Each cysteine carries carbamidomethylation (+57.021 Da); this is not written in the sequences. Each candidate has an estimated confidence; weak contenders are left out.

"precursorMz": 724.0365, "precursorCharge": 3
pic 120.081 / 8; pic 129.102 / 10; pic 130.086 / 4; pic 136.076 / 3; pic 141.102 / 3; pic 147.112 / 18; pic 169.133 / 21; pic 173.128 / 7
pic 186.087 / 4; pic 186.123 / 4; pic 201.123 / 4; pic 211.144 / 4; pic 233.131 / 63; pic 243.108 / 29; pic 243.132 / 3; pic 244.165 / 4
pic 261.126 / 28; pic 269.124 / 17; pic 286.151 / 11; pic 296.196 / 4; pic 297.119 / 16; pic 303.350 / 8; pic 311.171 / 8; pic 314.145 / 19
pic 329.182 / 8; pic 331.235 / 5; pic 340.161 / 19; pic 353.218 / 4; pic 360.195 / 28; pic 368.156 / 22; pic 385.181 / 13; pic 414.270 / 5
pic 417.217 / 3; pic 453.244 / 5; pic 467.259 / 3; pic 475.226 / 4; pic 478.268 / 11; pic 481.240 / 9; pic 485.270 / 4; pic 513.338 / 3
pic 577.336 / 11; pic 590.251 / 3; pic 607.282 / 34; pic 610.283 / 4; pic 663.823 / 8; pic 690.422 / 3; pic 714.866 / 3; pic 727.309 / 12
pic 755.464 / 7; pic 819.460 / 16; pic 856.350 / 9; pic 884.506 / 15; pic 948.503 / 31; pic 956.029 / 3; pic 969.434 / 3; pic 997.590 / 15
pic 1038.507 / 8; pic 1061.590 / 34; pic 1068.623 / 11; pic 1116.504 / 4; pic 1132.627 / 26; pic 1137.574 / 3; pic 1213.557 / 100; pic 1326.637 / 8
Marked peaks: 475.23 [y4] | 590.25 [y5] | 727.31 [y6] | 856.35 [y7] | 969.43 [y8] | 1116.50 [y9] | 1213.56 [y10] | 607.28 [y10^2] | 1326.64 [y11] | 663.82 [y11^2] | 261.13 [b2] | 360.20 [b3] | 417.22 [b4] | 296.20 [b3-CH4SO] | 353.22 [b4-CH4SO] | 233.13 [a2] | 329.18 [int GASL] | 120.08 [imm(F)]
Candidates, best first:
  M[+15.9949]IVGVGASLIPFLEHDDANR (secure)
Calculated monoisotopic mass: 2169.0888 Da | Precursor error: -0.5 ppm | Source protein: DNA-directed RNA polymerase subunit beta (rpoB, B9L7J6) | Precursor neutral mass: 2169.088 Da | Order not fixed by the main ion series: M1-I2, V5-L9, D17-R20

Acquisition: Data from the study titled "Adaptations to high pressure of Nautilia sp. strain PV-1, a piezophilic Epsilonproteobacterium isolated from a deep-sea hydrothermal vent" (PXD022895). The biological source of the sample is Nautilia sp. PV-1. Sample details: strain: PV-1; material: cells; genome: NZ_CP026530. Cleaved with trypsin. The spectra were recorded on Q Exactive HF.